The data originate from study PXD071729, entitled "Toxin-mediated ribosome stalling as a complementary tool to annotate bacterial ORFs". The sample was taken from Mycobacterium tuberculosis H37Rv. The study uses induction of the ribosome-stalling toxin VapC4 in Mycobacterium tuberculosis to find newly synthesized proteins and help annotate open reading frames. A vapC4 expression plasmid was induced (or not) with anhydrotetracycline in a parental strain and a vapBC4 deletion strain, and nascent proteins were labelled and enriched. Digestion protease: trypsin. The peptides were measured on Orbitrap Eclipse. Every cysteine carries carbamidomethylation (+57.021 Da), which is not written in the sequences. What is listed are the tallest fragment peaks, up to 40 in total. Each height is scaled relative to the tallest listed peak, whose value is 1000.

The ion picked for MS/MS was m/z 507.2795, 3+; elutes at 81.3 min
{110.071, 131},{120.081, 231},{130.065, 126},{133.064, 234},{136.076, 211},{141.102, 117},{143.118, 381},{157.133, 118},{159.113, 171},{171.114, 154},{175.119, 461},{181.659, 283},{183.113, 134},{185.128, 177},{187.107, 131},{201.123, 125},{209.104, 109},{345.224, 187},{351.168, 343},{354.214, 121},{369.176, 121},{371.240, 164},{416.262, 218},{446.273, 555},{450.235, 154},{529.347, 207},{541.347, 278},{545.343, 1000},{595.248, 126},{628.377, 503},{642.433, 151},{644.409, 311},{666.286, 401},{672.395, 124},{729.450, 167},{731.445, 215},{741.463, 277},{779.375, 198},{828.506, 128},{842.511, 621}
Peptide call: HAEEQALLSGLPVR, 0.99
Formula: C66H110N20O21
Calculated monoisotopic mass: 1518.8154 Da
Matched intensity: 28%
Cleavages seen: 8 of 13
Protein: DNA polymerase IV 1 (dinB1, P9WNT3)
Position in protein: 169-182
Observed mass: 1518.817 Da
Fragment ions:
{110.071, 131} [imm. H],{120.081, 231} [unassigned],{130.065, 126} [unassigned],{133.064, 234} [unassigned],{136.076, 211} [unassigned],{141.102, 117} [unassigned],{143.118, 381} [unassigned],{157.133, 118} [unassigned],{159.113, 171} [unassigned],{171.114, 154} [unassigned],{175.119, 461} [y_1],{181.659, 283} [unassigned],{183.113, 134} [unassigned],{185.128, 177} [unassigned],{187.107, 131} [unassigned],{201.123, 125} [unassigned],{209.104, 109} [b_2],{345.224, 187} [unassigned],{351.168, 343} [unassigned],{354.214, 121} [y_3-NH3],{369.176, 121} [unassigned],{371.240, 164} [y_3],{416.262, 218} [unassigned],{446.273, 555} [unassigned],{450.235, 154} [unassigned],{529.347, 207} [unassigned],{541.347, 278} [y_5],{545.343, 1000} [unassigned],{595.248, 126} [b_5],{628.377, 503} [y_6],{642.433, 151} [unassigned],{644.409, 311} [unassigned],{666.286, 401} [b_6],{672.395, 124} [unassigned],{729.450, 167} [unassigned],{731.445, 215} [unassigned],{741.463, 277} [y_7],{779.375, 198} [b_7],{828.506, 128} [unassigned],{842.511, 621} [unassigned]